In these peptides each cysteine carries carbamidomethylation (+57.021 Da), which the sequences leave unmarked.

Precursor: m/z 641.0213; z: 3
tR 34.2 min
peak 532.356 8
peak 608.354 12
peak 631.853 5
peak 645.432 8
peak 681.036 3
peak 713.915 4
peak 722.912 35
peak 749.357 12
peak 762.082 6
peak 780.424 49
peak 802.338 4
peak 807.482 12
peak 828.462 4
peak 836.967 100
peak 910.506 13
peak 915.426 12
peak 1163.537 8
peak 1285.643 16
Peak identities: {"y6": 645.432, "y13^2": 722.912, "y14^2": 780.424, "y15^2": 836.967, "y16^2": 910.506, "b10": 1163.537, "y15-NH3^2": 828.462}
Top candidate: TFLDARSEQDLLSGIKK
Confidence: 90%
Modified residues: none; Chemical formula: C84H141N23O28; Calculated monoisotopic mass: 1920.0316 Da; Matched intensity: 70%; Bond coverage: 6 of 16; Observed mass: 1920.042 Da; Order not shown by the fragments: A5-D10, L12-K17

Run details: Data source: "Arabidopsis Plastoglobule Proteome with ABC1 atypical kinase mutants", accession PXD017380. The sample comes from Arabidopsis thaliana. The sample: strain: Col-0; time: 2.5 weeks growth; medium: soil, 16 hour photoperiod. The digesting enzyme was trypsin. Which instrument? Q Exactive.